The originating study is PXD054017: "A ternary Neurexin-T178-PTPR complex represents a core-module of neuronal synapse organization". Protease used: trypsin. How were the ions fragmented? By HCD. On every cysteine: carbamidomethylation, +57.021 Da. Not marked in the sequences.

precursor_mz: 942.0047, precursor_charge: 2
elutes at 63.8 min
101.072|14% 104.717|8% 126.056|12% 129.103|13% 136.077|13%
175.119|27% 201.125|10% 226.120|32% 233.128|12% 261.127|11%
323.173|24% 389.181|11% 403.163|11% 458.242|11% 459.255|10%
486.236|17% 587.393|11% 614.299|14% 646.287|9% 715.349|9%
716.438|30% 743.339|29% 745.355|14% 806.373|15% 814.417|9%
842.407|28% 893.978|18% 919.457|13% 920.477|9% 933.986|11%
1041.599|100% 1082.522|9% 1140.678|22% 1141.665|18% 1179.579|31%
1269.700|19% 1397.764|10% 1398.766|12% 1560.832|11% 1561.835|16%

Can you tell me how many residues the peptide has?
16 amino acid residues.

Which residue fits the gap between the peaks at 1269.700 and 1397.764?
They sit 128.064 apart, and that matches glutamine (Q) (residue mass 128.059).

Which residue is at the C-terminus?
R, that is, arginine.

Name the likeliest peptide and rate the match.
#1 PPQYQEVPLDEVVTLR	99%

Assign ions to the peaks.
y9 at 1041.599 | int(PQ) at 226.120 | y6 at 716.438 | b6 at 743.339 | b7 at 842.407 | y1 at 175.119 | b3 at 323.173 | y11 at 1269.700 | b4 at 486.236 | y13 M+1 at 1561.835 | b5 at 614.299 | int(PQYQEV) at 745.355 | Q immonium at 101.072 | Y immonium at 136.077 | y12 M+1 at 1398.766 | y13 at 1560.832 | int(PQY) at 389.181 | y5 at 587.393 | a4 at 458.242 | int(VT) at 201.125 | y12 at 1397.764 | int(PQYQE) at 646.287 | a7 at 814.417